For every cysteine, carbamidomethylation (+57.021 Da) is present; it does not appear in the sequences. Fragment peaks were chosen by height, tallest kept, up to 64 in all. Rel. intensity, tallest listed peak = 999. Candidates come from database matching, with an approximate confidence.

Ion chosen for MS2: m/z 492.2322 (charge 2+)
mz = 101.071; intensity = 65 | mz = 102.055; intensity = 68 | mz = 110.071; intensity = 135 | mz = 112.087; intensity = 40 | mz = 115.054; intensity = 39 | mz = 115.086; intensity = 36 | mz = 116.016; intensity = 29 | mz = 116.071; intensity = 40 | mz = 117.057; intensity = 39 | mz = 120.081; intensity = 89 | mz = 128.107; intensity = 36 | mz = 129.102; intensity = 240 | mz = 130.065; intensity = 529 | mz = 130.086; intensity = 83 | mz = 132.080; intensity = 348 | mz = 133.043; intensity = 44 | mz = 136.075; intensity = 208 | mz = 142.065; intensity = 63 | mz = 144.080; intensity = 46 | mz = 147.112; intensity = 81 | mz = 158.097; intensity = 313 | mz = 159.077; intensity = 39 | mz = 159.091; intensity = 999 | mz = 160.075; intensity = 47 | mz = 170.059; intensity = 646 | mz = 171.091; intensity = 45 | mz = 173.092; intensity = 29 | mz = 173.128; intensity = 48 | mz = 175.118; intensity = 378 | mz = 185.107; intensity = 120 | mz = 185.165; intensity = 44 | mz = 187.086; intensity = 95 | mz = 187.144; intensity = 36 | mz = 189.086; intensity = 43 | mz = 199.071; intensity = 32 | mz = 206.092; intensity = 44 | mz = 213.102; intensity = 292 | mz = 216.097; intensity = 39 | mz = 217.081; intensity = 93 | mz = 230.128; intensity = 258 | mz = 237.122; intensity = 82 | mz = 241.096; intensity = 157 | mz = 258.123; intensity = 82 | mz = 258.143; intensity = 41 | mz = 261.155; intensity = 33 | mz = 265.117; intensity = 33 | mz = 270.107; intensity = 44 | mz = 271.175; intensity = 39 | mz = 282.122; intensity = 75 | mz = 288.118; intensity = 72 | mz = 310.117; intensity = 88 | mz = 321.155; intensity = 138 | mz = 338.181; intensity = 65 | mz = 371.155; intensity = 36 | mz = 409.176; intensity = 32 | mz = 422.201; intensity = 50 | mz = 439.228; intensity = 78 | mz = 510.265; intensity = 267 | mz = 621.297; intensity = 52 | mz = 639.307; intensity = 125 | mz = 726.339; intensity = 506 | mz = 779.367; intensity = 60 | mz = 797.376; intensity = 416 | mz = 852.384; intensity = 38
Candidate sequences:
- WASEATYR | 0.99
Precursor mass error: -1.0 ppm
Share of listed intensity explained: 50%
Bonds covered: 7 of 7
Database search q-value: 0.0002
Protein match: Coagulation factor XII (F12, D3ZTE0)
Location: 240-247
Organism: Rattus norvegicus
Neutral mass: 982.450 Da
Peak annotations:
159.091: Imm-W
726.339: y6
797.376: y7
175.118: y1
510.265: y4
230.128: a2
136.075: Imm-Y
321.155: y2-NH3
639.307: y5
217.081: int SE
258.123: b2
237.122: int TY-CO
439.228: y3
288.118: int ASE
102.055: Imm-E
338.181: y2
779.367: y7-H2O
621.297: y5-H2O
422.201: y3-NH3
270.107: int ASE-H2O
189.086: int SE-CO
112.087: Imm-R-NH3
159.077: int AS
265.117: int TY
199.071: int SE-H2O
173.092: int AT

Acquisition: organism=Rattus norvegicus. Experimental condition: method: nanoLC-MS/MS, data-dependent acquisition, label-free. The protein sample was treated with trypsin for digestion.